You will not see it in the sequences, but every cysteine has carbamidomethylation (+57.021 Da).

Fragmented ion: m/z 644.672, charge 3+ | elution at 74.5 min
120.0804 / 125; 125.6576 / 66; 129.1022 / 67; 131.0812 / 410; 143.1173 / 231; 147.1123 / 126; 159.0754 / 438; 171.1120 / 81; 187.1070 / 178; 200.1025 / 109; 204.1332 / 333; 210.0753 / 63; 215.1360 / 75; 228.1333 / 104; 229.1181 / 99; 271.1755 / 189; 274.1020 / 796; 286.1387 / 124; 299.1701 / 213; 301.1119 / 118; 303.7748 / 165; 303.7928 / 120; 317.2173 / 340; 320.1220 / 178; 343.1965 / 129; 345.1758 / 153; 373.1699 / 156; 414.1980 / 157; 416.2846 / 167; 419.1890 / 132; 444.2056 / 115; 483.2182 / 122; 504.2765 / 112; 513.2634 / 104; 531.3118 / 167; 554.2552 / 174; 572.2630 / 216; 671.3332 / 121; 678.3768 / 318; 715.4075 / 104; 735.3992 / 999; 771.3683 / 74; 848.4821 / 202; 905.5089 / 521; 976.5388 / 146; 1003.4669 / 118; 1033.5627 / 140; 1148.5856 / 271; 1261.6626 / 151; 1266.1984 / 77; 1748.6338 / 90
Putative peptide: no confident match
Measured neutral mass: 1930.994 Da

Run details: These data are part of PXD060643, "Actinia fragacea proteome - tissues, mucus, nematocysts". The sample comes from Actinia fragacea. Protein cleavage by trypsin. The fragmentation method was HCD, and the measurements were made on Q Exactive HF.